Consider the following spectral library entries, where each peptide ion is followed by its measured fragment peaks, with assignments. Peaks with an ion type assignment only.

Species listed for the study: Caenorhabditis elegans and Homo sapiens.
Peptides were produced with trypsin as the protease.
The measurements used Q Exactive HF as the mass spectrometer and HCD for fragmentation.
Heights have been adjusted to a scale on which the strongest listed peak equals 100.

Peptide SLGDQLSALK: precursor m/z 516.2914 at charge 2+
84.045	4	imm(Q-NH3)
84.082	9	imm(K-NH3)
86.097	53	imm(L/I)
101.071	6	imm(Q)
129.103	16	y(1)-H2O
130.087	11	y(1)-NH3
131.082	5	internal SA-CO
141.066	1	internal SA-H2O
143.118	3	internal LG-CO
147.113	23	y(1)
159.077	8	internal SA
171.113	3	internal LG
173.055	2	internal GD
173.129	100	a(2)
183.113	2	b(2)-H2O
201.124	18	b(2)
244.093	2	internal DQ
258.144	3	b(3)
260.196	9	y(2)
286.141	2	internal LGD
301.114	5	internal GDQ
331.233	4	y(3)
357.177	1	internal DQL
418.270	7	y(4)
501.225	2	b(5)
531.348	4	y(5)
642.389	2	y(6)-NH3
659.404	3	y(6)
774.439	2	y(7)
831.459	20	y(8)
Estimated confidence: 99%

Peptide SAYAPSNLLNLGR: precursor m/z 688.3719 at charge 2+
131.081	7	a(2)
136.076	100	imm(Y)
141.066	4	b(2)-H2O
159.076	11	b(2)
175.119	24	y(1)
232.140	7	y(2)
299.135	6	internal PSN
322.140	29	b(3)
345.222	4	y(3)
459.266	6	y(4)
492.285	17	y(9)++
572.352	9	y(5)
799.486	5	y(7)
886.514	7	y(8)
983.566	61	y(9)
1054.604	11	y(10)
Estimated confidence: 99%